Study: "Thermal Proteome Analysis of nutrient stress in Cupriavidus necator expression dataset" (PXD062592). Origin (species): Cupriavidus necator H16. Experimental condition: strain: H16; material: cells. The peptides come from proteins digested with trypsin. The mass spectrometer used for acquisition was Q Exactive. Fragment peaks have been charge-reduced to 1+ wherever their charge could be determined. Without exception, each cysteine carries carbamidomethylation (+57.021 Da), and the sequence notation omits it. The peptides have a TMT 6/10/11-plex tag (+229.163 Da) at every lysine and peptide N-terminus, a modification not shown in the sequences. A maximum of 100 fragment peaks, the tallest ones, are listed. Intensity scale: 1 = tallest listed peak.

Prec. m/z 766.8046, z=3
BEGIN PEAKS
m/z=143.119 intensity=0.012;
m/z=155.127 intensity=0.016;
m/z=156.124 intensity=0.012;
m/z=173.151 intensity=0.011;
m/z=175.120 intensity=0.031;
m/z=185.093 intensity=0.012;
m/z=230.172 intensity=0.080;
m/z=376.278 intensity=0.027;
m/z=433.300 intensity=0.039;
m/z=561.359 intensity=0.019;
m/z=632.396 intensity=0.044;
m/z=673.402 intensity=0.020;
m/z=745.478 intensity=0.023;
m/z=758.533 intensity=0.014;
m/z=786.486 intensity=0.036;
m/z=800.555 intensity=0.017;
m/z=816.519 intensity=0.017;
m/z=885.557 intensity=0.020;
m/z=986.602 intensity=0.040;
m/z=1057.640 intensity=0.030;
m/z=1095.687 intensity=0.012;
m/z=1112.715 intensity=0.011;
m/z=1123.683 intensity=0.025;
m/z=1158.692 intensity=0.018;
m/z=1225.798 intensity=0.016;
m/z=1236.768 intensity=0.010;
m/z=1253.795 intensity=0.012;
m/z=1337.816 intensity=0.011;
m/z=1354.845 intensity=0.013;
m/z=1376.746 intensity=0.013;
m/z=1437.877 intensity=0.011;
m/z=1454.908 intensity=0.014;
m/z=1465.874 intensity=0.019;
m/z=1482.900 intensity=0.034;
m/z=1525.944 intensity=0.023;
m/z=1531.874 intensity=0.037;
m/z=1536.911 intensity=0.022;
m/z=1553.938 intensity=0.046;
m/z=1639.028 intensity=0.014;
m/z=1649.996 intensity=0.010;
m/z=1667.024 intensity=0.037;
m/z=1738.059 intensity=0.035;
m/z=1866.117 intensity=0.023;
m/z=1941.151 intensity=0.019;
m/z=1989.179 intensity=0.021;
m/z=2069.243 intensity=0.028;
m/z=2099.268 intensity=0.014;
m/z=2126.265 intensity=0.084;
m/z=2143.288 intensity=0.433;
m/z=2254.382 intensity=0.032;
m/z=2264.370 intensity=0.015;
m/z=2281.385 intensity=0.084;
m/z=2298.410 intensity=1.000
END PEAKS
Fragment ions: 230.172 cleaved tag; 376.278 y1; 433.300 y2; 561.359 y3; 632.396 y4; 745.478 y5; 800.555 b3; 816.519 y6; 1123.683 b6-NH3; 1225.798 a7; 1236.768 b7-NH3; 1253.795 b7; 1337.816 b8-NH3; 1354.845 b8; 1454.908 a9; 1465.874 b9-NH3; 1482.900 b9; 1525.944 a10; 1536.911 b10-NH3; 1553.938 b10; 1639.028 a11; 1649.996 b11-NH3; 1667.024 b11; 1738.059 b12; 1866.117 b13; 2298.410 prec
Peptide candidates: {"GKRPGWLTQALAQGK": "99%"}
Modified residues: only the fixed ones
Chemical formula: C96[13C]12H179N26[15N]3O25
Calculated mass: 2297.3941 Da
Mass error: -0.9 ppm
Share of listed intensity explained: 60%
Protein match: H-NS histone family protein (H16_B0227, Q0K4P6)
Residues: 80-94
Protein's organism: Cupriavidus necator